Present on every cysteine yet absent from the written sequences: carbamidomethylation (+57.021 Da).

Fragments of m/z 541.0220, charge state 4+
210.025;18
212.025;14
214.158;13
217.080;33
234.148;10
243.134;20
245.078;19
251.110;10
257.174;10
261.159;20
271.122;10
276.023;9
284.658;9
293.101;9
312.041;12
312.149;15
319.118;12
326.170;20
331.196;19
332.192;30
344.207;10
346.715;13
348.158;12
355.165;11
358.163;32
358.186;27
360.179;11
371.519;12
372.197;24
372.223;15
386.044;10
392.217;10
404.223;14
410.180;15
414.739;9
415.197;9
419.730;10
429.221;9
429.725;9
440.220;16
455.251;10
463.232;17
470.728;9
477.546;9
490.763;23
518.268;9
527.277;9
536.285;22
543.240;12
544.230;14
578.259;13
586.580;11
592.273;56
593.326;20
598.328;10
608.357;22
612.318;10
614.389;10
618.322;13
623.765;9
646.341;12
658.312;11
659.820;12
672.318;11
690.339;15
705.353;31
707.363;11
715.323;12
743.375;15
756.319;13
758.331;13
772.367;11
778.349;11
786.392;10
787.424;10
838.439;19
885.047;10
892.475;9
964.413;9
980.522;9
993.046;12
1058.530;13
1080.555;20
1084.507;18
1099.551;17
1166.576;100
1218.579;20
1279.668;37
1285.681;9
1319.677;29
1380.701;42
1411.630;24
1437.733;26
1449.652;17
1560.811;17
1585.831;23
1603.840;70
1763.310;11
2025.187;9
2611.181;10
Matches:
  DEIENPPHKDAPIIEMAGGK 0.90
Modifications: none | Calculated monoisotopic mass: 2160.0521 Da | Cleavages seen: 9 of 19 | Protein's organism: Saccharomyces cerevisiae | Order taken from the database: D1-E2, E4-N5, P6-P12, G18-K20
Labelled peaks: 217.080 = a2 | 245.078 = b2 | 261.159 = y3 | 332.192 = y4 | 358.163 = b3 | 463.232 = y5 | 592.273 = y6 | 672.318 = b12²⁺ | 705.353 = y7 | 1560.811 = y15

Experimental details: The sample derives from Saccharomyces cerevisiae. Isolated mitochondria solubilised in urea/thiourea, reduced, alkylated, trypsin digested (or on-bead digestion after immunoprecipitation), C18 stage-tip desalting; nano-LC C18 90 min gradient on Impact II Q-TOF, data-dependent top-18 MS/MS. Conditions of this sample: material: mitochondria. Protease: trypsin. The peptides were measured on impact II. Processing: isotope clusters collapsed and converted to charge 1; other peaks left as measured.